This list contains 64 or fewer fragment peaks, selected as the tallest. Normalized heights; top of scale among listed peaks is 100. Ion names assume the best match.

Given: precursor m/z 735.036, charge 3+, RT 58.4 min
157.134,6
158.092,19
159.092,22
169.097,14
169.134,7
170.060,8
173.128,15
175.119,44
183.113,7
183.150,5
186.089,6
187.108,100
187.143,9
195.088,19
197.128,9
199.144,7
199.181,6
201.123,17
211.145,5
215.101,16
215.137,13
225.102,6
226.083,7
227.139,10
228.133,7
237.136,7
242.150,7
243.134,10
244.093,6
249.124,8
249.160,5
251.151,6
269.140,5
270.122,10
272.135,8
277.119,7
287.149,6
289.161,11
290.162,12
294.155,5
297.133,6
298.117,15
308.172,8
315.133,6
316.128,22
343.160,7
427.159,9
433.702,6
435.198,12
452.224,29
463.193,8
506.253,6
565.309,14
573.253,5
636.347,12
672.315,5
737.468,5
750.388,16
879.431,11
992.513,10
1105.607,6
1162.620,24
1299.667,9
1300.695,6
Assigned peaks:
ion	m/z
y1-NH3	158.092
imm W	159.092
y1	175.119
NA internal	186.089
a2	187.108
HG internal	195.088
b2	215.101
LE-CO internal	215.137
EN-H2O internal	226.083
VQ internal	228.133
VH internal	237.136
LE internal	243.134
EN internal	244.093
EF-CO internal	249.124
y3-NH3	272.135
EF internal	277.119
y3	289.161
VHG internal	294.155
WE-H2O internal	298.117
HGL internal	308.172
WE internal	316.128
b3	343.160
y4-NH3	435.198
y4	452.224
WEF internal	463.193
y5	565.309
y6	636.347
y7	750.388
y8	879.431
y9	992.513
y10	1105.607
y11	1162.620
y12	1299.667
ID: DVQWEFVHGLLENAIYGGR
Confidence: 99%
Calculated mass: 2202.0858 Da
Intensity explained: 69%
Source protein: Cytoplasmic dynein 2 heavy chain 1 (DYNC2H1, Q8NCM8)
Protein positions: 3912-3930
Neutral mass: 2202.086 Da
Residues whose order the peaks leave open: D1-V2, W4-V7

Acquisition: In terms of species, the sample is from Homo sapiens. Conditions of this sample: material: urinary exosomes. The digest was prepared with trypsin. Fragment ions were generated by HCD.